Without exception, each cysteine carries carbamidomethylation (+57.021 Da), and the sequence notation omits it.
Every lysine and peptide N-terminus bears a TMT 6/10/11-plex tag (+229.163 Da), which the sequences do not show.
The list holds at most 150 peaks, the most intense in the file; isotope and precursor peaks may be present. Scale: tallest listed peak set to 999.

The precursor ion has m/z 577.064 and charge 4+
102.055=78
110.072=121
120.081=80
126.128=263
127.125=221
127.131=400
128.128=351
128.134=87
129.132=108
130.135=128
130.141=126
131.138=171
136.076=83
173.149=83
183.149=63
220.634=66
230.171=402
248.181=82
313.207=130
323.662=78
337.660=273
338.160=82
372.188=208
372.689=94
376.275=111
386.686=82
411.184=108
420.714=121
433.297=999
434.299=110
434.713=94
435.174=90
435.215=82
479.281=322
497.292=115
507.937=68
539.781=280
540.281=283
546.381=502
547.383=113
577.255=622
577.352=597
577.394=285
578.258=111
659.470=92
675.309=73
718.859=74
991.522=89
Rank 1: T[+79.9663]PS[+79.9663]PPPPILEDIILGK (prob. 90%)
Chemical formula: C95[13C]8H173N19[15N]2O33P2
Calculated monoisotopic mass: 2304.2189 Da
Protein: Zinc finger CCCH domain-containing protein 13 (Zc3h13, E9Q784)
Residues: 263-278
Protein's organism: Mus musculus
Precursor neutral mass: 2304.227 Da
Order not shown by the fragments: P2-I12
Annotation:
102.055: immonium E
126.128: tag reporter
127.125: tag reporter
127.131: tag reporter
128.128: tag reporter
128.134: tag reporter
129.132: tag reporter
130.135: tag reporter
130.141: tag reporter
131.138: tag reporter
230.171: tag ion
376.275: y_1
411.184: b_1
433.297: y_2
434.299: y_2 iso1
546.381: y_3
547.383: y_3 iso1
659.470: y_4

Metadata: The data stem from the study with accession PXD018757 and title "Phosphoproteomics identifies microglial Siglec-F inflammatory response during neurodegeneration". The origin of the sample is Mus musculus. Sample conditions: method: TMT labelled, phosphopeptide enrichment, LC-MS/MS. Protease: trypsin. Ions fragmented via HCD.